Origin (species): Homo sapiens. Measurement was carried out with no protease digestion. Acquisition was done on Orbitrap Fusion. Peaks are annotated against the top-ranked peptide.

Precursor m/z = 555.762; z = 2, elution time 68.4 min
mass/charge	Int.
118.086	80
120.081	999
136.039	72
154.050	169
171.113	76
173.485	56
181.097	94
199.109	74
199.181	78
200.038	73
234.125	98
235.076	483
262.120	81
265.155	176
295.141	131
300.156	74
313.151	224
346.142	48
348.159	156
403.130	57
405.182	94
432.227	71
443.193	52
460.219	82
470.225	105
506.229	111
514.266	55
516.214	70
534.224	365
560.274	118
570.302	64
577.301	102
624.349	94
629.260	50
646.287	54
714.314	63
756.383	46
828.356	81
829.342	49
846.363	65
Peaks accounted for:
118.09	y1
265.16	y2
577.30	y5
235.08	b2
348.16	b3
405.18	b4
534.22	b5
846.36	b8
560.27	y5-NH3
470.23	b5-CH4SO
516.21	b5-H2O
714.31	b7-H2O
828.36	b8-H2O
829.34	b8-NH3
506.23	a5
171.11	internal IG
181.10	internal PT-H2O
199.11	internal PT
234.13	internal NF-CO
262.12	internal NF
295.14	internal PTN-H2O
300.16	internal IGE
313.15	internal PTN
460.22	internal PTNF
120.08	immonium F
Peptide matches:
#1 SM[Oxidation]IGEPTNFV: 99%
Modifications: oxidation on M2
Elemental formula: C48H75N11O17S
Theoretical neutral mass: 1109.5063 Da
Explained intensity: 80%
Cleavages seen: 6 of 9
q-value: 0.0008
Protein match: CDC42 small effector protein 2 (CDC42SE2, Q9NRR3)
Neutral mass: 1109.509 Da
Residues whose order the peaks leave open: S1-M2, P6-N8